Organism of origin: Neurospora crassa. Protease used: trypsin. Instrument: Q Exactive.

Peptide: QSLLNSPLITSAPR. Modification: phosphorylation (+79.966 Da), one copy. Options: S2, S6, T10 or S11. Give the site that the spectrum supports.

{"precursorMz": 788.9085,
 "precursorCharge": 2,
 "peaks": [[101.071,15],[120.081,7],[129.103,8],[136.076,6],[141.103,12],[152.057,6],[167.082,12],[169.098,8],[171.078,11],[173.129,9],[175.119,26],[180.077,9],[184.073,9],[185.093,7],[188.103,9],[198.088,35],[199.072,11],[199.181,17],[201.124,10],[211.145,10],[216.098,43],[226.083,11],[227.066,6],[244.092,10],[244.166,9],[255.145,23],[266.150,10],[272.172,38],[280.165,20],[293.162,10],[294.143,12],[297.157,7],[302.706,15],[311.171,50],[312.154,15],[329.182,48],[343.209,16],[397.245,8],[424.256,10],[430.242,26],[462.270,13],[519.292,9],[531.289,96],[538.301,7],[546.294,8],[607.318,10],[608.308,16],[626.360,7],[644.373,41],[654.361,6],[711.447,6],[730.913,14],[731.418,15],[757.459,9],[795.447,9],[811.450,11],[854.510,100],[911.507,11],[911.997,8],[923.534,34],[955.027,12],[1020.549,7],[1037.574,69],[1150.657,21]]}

b2 at 216.098 and b3 at 329.182 can be explained by S6 but not by S2. Looking at y5 at 531.289, y6 at 644.373 and y8 at 854.510, the match is with S6, not with T10. The site that agrees with y5 at 531.289, y6 at 644.373 and y8 at 854.510 is S6 and not S11. S6 is the modified position, so the peptide reads QSLLNS[+79.9663]PLITSAPR.

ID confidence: confident
Fragment annotation: y8 at 854.510 | y5 at 531.289 | y10-H3PO4 at 1037.574 | b3-H2O at 311.171 | b3 at 329.182 | b2 at 216.098 | y6 at 644.373 | y2 at 272.172 | b2-H2O at 198.088 | y9-H3PO4 at 923.534 | y1 at 175.119 | y4 at 430.242 | y2-NH3 at 255.145 | y11-H3PO4 at 1150.657 | y3 at 343.209 | a1 at 101.071 | b3-NH3 at 312.154 | y9-H3PO4²⁺ at 462.270 | int. AP-CO at 141.103 | b2-NH3 at 199.072 | b4-H2O at 424.256 | int. SL at 201.124 | int. PL at 211.145 | y7 at 757.459 | int. SL-CO at 173.129 | a2 at 188.103 | y10-H3PO4²⁺ at 519.292 | int. AP at 169.098 | y6-H2O at 626.360 | b5-H2O at 538.301